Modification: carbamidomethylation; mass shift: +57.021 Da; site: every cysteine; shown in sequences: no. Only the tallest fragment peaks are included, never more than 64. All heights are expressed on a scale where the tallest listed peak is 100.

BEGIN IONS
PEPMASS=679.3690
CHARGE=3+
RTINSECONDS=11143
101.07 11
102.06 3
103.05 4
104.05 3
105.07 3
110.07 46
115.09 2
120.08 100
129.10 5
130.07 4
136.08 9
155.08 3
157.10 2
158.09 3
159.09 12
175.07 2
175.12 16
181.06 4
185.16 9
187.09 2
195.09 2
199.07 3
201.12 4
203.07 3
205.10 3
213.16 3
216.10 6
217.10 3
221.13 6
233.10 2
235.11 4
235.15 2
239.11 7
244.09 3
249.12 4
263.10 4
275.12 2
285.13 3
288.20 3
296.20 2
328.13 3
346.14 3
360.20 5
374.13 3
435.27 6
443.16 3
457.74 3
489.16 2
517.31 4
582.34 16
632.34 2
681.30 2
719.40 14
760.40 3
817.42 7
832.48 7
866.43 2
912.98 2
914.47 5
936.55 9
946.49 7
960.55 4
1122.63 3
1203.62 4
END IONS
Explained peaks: immonium E (102.06) | y1-NH3 (158.09) | immonium W (159.09) | y1 (175.12) | a2 (185.16) | b2 (213.16) | y2 (288.20) | y10++ (457.74) | y5 (517.31) | y6 (632.34) | y8 (760.40) | y9 (817.42) | b17-NH3++ (866.43) | y10 (914.47) | b8 (936.55) | b9 (1122.63)
Top candidate: LVLLREPDWPGGADAASLR (very high, 99%)
Mods: none
Chemical formula: C91H146N26O27
Mass error: +0.0 ppm
Intensity explained: 20%
Backbone bonds with an ion: 9 of 18
From protein: 8-oxo-dGTP diphosphatase (L490_4251, A0ABR4RJP6)
Residues: 163-181
Organism: Bordetella bronchiseptica
Stretches of unproven order: L1-V2, L3-D8, G12-A13, A15-S17

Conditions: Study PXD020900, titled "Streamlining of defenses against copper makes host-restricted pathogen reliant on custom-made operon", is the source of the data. This sample is of Bordetella bronchiseptica origin. Peptides were produced with trypsin as the protease. Data were collected on Q Exactive.